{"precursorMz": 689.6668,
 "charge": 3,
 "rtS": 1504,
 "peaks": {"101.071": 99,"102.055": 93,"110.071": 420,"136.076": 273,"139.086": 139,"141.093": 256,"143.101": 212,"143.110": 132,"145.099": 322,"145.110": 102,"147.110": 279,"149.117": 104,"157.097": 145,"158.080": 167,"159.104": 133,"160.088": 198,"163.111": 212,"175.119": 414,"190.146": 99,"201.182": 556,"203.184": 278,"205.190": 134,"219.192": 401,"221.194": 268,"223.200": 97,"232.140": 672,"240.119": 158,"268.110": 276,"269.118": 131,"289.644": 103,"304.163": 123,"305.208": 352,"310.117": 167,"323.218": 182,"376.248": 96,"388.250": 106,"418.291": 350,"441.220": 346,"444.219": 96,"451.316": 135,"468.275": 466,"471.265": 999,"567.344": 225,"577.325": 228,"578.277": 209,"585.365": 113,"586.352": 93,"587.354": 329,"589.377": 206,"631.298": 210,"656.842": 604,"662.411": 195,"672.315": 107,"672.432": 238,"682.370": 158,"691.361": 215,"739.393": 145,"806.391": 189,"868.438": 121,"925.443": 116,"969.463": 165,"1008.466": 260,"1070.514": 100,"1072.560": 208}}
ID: (itraq8)-YVN(deam)GEQTYDLHHER selected as M+1 (high)
Elemental formula: C83[13C]7H132N25[15N]O30
Theoretical neutral mass: 2064.9808 Da
Intensity explained: 26%
Bonds covered: 13 of 13
Organism: Penaeus vannamei
Order taken from the database: none
Assigned peaks: imm. Q at 101.071; imm. E at 102.055; imm. H at 110.071; imm. Y at 136.076; y1 at 175.119; y4 2+ at 289.644; y2 at 304.163; y3 at 441.220; b1 at 468.275; b2 at 567.344; y4 at 578.277; b3 at 682.370; y5 at 691.361; b4 at 739.393; y6 at 806.391; b5 at 868.438; y7 at 969.463; y8 at 1070.514

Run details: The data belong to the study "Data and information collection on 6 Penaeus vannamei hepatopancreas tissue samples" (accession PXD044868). Sample source (organism): Penaeus vannamei. Experimental condition: material: hepatopancreas; treatment: white spot syndrome virus infection; time: 12 h post infection. For digestion, trypsin was used. The mass spectrometer used for acquisition was Q Exactive HF.